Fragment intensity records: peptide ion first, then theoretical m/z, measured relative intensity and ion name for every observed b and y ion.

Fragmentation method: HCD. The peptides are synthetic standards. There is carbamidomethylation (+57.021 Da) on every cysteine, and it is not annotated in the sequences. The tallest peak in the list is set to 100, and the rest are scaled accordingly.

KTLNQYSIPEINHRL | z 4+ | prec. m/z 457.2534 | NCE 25
132.102: I = 9 [y1], 230.150: I = 1 [b2], 288.203: I = 1 [y2]
293.171: I = 3 [b5 2+], 293.500: I = 5 [y7 3+], 326.698: I = 1 [y5 2+]
331.194: I = 1 [y8 3+], 343.234: I = 2 [b3], 374.703: I = 2 [b6 2+]
391.219: I = 1 [y6 2+], 414.559: I = 1 [y10 3+], 418.219: I = 2 [b7 2+]
425.262: I = 1 [y3], 439.746: I = 100 [y7 2+], 457.277: I = 40 [b4]
496.288: I = 10 [y8 2+], 532.955: I = 4 [y13 3+], 539.305: I = 4 [y4]
539.804: I = 29 [y9 2+], 565.637: I = 1 [b14 3+], 585.336: I = 17 [b5]
621.336: I = 10 [y10 2+], 652.389: I = 3 [y5], 748.399: I = 1 [b6]
781.432: I = 2 [y6], 835.431: I = 3 [b7], 878.484: I = 9 [y7]

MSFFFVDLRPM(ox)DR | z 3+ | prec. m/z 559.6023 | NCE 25
175.119: I = 11 [y1], 219.080: I = 18 [b2], 366.148: I = 12 [b3]
402.213: I = 34 [y6 2+], 509.261: I = 11 [y8 2+], 582.795: I = 63 [y9 2+]
656.329: I = 100 [y10 2+], 729.864: I = 75 [y11 2+], 773.380: I = 73 [y12 2+]

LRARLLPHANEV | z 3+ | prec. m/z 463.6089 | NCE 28
118.086: I = 21 [y1], 247.129: I = 5 [y2], 249.169: I = 3 [b4 2+]
270.192: I = 1 [b2], 305.711: I = 1 [b5 2+], 361.172: I = 5 [y3]
362.253: I = 8 [b6 2+], 410.779: I = 8 [b7 2+], 432.209: I = 2 [y4]
479.309: I = 100 [b8 2+], 514.827: I = 61 [b9 2+], 571.849: I = 89 [b10 2+]
636.370: I = 89 [b11 2+], 666.321: I = 2 [y6], 723.499: I = 1 [b6]